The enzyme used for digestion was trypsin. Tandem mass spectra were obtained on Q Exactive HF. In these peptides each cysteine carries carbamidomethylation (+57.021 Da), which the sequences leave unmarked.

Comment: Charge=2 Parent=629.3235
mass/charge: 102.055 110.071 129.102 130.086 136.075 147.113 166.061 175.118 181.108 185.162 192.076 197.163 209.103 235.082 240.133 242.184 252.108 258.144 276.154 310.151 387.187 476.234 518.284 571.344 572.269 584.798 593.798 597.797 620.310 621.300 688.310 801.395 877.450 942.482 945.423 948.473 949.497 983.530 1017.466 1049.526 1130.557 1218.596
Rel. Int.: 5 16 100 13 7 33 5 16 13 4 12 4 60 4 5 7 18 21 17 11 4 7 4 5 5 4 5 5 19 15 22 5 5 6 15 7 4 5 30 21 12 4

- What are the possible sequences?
  - AHTSITELEEK 0.90

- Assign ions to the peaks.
  imm E (102.055), imm H (110.071), y1-H2O+ (129.102), y1-NH3+ (130.086), y1+ (147.113), a2+ (181.108), b2+ (209.103), y2-H2O+ (258.144), y2+ (276.154), b3+ (310.151), y3-H2O+ (387.187), y4+ (518.284), y10-H2O++ (584.798), y10++ (593.798), prec-H2O++ (620.310), y8+ (948.473), y9+ (1049.526)

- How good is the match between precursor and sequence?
  Error +6.0 ppm vs. calculated m/z 629.3197.

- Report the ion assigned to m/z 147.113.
  m/z 147.113 is assigned as y1+, that is, the last residue (K), charge 1+.